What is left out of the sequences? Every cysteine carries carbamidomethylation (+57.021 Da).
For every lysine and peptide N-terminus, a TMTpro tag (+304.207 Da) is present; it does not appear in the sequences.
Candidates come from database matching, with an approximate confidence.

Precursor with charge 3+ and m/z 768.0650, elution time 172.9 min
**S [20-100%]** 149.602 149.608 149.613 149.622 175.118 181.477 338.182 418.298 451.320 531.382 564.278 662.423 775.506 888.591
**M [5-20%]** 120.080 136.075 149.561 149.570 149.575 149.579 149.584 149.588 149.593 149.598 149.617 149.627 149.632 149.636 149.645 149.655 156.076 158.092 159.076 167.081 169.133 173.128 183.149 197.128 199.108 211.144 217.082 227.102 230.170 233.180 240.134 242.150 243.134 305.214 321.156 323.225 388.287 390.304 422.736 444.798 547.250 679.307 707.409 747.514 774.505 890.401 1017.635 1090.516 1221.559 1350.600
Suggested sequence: LLMLIEM(+15.99)SLQMDPEYR
P(correct): 50%
Close rivals: LLMLIEMSLQM(+15.99)DPEYR (50%)
Localization is not certain.
Neutral mass: 2301.173 Da
Matched peaks for the leading candidate:
175.118: y1
338.182: y2
564.278: y4
679.307: y5
418.298: b1
531.382: b2
662.423: b3
775.506: b4
888.591: b5
1017.635: b6
158.092: y1-NH3
321.156: y2-NH3
547.250: y4-NH3
1221.559: y10-CH4SO
1350.600: y11-CH4SO
390.304: a1
747.514: a4
199.108: int PE-CO
227.102: int PE
242.150: int LQ
243.134: int IE
136.075: immonium Y
305.214: cleaved tag

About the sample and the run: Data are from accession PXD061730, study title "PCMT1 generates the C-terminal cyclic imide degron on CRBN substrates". Species listed for the study: Homo sapiens and Mus musculus. Experimental condition: run type: fraction series; material: hippocampus; tmt channels: wild type and Crbn knockout mice (4 each); fraction: 10. The proteins were cleaved with trypsin. Instrument used: Orbitrap Eclipse. Fragmentation used: HCD.